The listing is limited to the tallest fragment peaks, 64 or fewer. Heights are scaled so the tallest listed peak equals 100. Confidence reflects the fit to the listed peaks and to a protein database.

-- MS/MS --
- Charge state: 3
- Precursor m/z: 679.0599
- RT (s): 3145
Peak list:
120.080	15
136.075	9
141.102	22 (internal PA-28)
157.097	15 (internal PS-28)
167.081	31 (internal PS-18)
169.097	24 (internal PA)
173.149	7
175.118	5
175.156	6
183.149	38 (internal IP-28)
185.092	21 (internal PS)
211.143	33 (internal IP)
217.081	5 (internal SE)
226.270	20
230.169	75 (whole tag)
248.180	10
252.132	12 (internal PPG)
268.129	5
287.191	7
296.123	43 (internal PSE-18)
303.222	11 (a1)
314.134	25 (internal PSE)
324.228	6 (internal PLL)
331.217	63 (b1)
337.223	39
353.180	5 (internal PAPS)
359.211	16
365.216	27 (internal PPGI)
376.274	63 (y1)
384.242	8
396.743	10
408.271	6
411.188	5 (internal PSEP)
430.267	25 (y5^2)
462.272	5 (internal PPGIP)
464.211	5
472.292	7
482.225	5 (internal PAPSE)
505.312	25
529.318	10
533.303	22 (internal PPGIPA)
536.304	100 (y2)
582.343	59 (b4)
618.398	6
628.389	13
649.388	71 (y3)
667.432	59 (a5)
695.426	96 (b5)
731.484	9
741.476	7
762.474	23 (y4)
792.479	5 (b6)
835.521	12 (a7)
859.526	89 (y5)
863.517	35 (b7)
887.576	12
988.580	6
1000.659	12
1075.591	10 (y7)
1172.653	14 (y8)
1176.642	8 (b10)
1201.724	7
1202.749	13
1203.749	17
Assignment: (+229.16)-TPPGIPAPSEPLLC(+57.02)K(+229.16), 99%
Elemental formula: C87[13C]8H157N19[15N]2O25S
Precursor error: -0.5 ppm
Bonds covered: 11 of 14
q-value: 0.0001
Protein: RNA-binding motif, single-stranded-interacting protein 3 (RBMS3, Q6XE24)
Organism: Homo sapiens
Stretches of unproven order: P2-G4, S9-E10

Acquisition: Sample origin: Homo sapiens. Conditions of this sample: strain: SaOS-2; material: osteosarcoma cells; tmt mix: MST4 overexpression and empty vector control, three replicates each. Proteolysis: trypsin. Instrument: Orbitrap Fusion, HCD.